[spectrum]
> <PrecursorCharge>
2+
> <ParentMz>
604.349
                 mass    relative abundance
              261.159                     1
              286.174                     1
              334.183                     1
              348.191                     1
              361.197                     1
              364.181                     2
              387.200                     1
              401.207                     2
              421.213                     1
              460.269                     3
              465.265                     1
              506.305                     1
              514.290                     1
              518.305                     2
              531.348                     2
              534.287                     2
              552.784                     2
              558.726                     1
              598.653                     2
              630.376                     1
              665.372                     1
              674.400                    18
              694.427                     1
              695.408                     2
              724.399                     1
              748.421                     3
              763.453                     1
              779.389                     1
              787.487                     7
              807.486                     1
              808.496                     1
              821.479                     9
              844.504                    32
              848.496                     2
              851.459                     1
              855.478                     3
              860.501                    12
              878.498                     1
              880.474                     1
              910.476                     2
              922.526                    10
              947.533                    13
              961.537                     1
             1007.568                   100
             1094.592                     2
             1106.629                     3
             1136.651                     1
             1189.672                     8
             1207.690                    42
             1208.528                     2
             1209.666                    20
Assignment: TVYGLK[hydroxyisobutyryl]VWR
Posterior probability: 0.90
Modified residues: hydroxyisobutyrylation on K6 | Calculated monoisotopic mass: 1206.6761 Da | Matched intensity: 64% | Cleavages seen: 7 of 8 | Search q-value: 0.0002 | Organism: Mus musculus | Precursor neutral mass: 1206.683 Da | Stretches of unproven order: W8-R9
Fragment annotation: 361.197 (y2), 364.181 (b3), 421.213 (b4), 460.269 (y3), 534.287 (b5), 674.400 (y4), 748.421 (b6), 787.487 (y5), 844.504 (y6), 1007.568 (y7), 1106.629 (y8), 1207.690 (precursor)

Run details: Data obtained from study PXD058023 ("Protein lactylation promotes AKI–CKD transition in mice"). Sampled organism(s): Mus musculus. Kidney tissue ground in liquid nitrogen and lysed in 8 M urea with deacetylase inhibitors (NAM, TSA). Proteins reduced with DTT, alkylated with iodoacetamide and digested with trypsin. Lactyl-lysine peptides enriched, analysed by LC-MS/MS on a timsTOF Pro. The sample: material: kidney. The digest was prepared with trypsin. Measured on timsTOF Pro. The peak lists were processed by MaxQuant, which moves fragments of known charge to their 1+ m/z.